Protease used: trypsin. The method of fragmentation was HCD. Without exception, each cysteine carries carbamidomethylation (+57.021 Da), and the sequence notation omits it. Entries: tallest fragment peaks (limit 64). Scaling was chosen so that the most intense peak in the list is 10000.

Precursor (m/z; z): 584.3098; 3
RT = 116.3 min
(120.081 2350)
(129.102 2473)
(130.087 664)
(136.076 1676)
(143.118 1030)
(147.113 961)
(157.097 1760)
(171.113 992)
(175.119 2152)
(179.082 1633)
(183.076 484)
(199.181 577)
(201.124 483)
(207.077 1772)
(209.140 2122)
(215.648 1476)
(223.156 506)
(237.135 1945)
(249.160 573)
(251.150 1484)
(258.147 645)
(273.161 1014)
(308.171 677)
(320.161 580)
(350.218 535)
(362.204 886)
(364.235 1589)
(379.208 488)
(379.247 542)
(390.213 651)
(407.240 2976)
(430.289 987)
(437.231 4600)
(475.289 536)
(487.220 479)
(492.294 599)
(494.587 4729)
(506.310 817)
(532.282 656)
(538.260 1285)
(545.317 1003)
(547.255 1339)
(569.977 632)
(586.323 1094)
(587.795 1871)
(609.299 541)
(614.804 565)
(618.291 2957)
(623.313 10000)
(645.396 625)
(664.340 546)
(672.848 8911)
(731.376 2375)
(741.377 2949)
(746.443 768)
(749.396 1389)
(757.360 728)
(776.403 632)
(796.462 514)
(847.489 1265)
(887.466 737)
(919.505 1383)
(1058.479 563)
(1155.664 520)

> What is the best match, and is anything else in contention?
- (+43.01)-LLHVAVSDVNDDVRR (99%)

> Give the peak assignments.
129.102 [a1] | 143.118 [internal VA-CO] | 157.097 [b1] | 171.113 [internal VA] | 175.119 [y1] | 209.140 [internal HV-CO] | 215.648 [y3²⁺] | 223.156 [internal LH-CO] | 237.135 [internal HV] | 251.150 [internal LH] | 258.147 [internal AVS] | 273.161 [y4²⁺] | 308.171 [internal HVA] | 350.218 [internal LHV] | 379.247 [a3] | 407.240 [b3] | 430.289 [y3] | 437.231 [y7²⁺] | 494.587 [y13³⁺] | 506.310 [b4] | 532.282 [y14³⁺] | 538.260 [y9²⁺] | 545.317 [y4] | 587.795 [y10²⁺] | 614.804 [y11-NH3²⁺] | 623.313 [y11²⁺] | 664.340 [y12-NH3²⁺] | 672.848 [y12²⁺] | 741.377 [y13²⁺] | 757.360 [y6-NH3] | 1058.479 [y9-NH3]